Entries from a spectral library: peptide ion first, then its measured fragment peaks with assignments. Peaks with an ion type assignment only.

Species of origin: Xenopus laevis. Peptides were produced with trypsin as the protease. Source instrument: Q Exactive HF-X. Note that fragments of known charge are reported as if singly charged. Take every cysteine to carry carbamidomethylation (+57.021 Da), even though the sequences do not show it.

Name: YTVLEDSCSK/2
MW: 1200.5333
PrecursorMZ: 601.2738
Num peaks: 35
129.102 5 y1-H2O
130.086 3 y1-NH3
133.043 2 imm C(cam)
136.076 85 imm Y
147.113 12 y1
173.128 11 int(TV-CO)
185.165 13 int(VL-CO)
201.123 8 int(TV)
213.159 9 int(VL)
216.135 2 y2-H2O
234.145 10 y2
237.123 58 a2
243.134 3 int(LE)
245.077 3 int(ED)
247.108 67 b2-H2O
248.069 3 int(SC)
265.118 39 b2
346.176 36 b3-H2O
358.160 3 int(LED)
363.096 2 int(DSC)
364.186 4 b3
376.164 3 y3-H2O
394.175 13 y3
445.191 3 int(LEDS)
457.229 1 int(VLED)
481.207 36 y4
578.221 1 y5-H2O
596.234 33 y5
707.265 15 y6-H2O
725.277 74 y6
820.348 3 y7-H2O
838.361 100 y7
919.422 2 y8-H2O
937.429 67 y8
1038.477 20 y9
Probability: 0.99

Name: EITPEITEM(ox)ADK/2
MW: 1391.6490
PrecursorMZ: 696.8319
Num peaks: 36
102.055 6 a1
129.102 12 y1-H2O
130.086 5 y1-NH3
147.113 8 y1
171.113 5 int(TP-CO)
181.097 3 int(TP-H2O)
199.108 18 int(TP)
215.139 61 a2
225.123 9 b2-H2O
227.103 26 int(PE)
243.134 28 b2
262.140 4 y2
326.171 27 b3-H2O
328.150 4 int(TPE)
333.178 3 y3
340.187 7 int(PEI)
344.181 4 b3
416.213 2 y4-CH4SO
423.224 4 b4-H2O
441.234 4 b4
480.211 8 y4
516.240 4 y9-H2O 2+
543.771 3 y10-CH4SO 2+
575.768 10 y10 2+
609.255 6 y5
646.302 11 y6-CH4SO
710.301 25 y6
759.389 10 y7-CH4SO
823.387 29 y7
888.437 4 y8-CH4SO
934.420 3 y8-H2O
952.429 16 y8
985.485 39 y9-CH4SO
1049.481 100 y9
1086.531 7 y10-CH4SO
1150.533 11 y10
Probability: 0.99